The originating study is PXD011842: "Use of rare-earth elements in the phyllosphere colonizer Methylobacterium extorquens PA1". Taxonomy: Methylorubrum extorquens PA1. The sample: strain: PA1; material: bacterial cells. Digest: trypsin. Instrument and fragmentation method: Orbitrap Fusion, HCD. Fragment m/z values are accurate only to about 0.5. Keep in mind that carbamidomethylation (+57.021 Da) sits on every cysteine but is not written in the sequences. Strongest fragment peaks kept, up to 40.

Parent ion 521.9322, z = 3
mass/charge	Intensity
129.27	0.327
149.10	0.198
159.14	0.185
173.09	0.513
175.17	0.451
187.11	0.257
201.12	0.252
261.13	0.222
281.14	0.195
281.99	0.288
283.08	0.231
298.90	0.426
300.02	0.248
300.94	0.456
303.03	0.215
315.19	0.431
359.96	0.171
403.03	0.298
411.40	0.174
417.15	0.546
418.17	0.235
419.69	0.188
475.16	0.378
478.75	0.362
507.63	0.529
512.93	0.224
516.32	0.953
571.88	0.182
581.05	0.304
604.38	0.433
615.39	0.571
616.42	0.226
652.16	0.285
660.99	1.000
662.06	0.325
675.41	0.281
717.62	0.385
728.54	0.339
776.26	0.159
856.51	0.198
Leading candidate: [+43.0058]-SLCEKDLAETAKR
Conf.: 70%
Neutral mass: 1562.775 Da
Assigned peaks:
  660.99 y11++
  175.17 y1+
  604.38 y5+
  717.62 y12++
  475.16 y4+
  478.75 y12+++
  581.05 y10++
  675.41 y6+
  571.88 y10-H2O++
  776.26 b6+